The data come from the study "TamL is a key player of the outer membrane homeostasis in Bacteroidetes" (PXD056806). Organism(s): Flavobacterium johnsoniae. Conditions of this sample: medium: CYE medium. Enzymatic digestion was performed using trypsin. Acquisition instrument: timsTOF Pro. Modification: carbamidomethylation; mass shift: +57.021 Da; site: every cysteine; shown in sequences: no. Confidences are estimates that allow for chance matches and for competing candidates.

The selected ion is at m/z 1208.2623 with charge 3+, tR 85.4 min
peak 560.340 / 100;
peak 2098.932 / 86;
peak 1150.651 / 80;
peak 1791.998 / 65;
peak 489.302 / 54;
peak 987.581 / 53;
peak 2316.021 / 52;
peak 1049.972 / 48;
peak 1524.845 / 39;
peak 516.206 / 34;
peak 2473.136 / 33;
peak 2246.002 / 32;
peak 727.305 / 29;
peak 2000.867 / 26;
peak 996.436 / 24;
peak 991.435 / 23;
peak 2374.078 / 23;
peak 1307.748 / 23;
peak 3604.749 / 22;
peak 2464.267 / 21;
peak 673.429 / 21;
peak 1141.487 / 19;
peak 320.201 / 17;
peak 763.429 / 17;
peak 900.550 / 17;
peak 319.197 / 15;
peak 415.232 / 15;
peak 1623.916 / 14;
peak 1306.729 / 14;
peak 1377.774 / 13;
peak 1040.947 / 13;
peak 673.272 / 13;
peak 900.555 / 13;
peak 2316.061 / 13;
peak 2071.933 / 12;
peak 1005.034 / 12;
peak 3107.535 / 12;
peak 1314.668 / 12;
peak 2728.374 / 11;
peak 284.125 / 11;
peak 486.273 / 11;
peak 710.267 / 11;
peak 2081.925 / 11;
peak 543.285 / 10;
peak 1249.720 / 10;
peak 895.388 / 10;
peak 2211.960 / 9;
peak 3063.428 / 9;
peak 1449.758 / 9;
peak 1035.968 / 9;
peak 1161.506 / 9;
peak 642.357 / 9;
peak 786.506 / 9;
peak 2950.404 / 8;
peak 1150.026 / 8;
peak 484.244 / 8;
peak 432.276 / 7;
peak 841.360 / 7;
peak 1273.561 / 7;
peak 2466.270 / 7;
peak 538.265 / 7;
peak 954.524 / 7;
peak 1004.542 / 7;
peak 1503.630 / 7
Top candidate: DQTGNPNPATYGGNDITDPAVFAGVYSNLIAGLTAK [high]
Mods: none; Elemental formula: C159H244N42O55; Calculated monoisotopic mass: 3621.7587 Da; Intensity explained: 69%; Bonds covered: 22 of 35
Fragment annotation: 284.125 -> int. DPA, 319.197 -> y(3), 415.232 -> int. PAVF, 432.276 -> y(4), 486.273 -> int. PAVFA, 489.302 -> y(5), 516.206 -> b(5), 560.340 -> y(6), 673.429 -> y(7), 710.267 -> b(7)-NH3, 727.305 -> b(7), 786.506 -> y(8), 895.388 -> b(9), 900.550 -> y(9), 987.581 -> y(10), 996.436 -> b(10), 1004.542 -> y(20)++, 1141.487 -> b(11)-H2O, 1150.651 -> y(11), 1249.720 -> y(12), 1273.561 -> b(13), 1306.729 -> y(13), 1377.774 -> y(14), 1524.845 -> y(15), 1623.916 -> y(16), 1791.998 -> y(18), 2081.925 -> b(21)-NH3, 2098.932 -> b(21), 2246.002 -> b(22), 2374.078 -> b(24), 2464.267 -> y(25), 2473.136 -> b(25), 2728.374 -> y(27), 2950.404 -> b(29), 3063.428 -> b(30), 3107.535 -> y(31)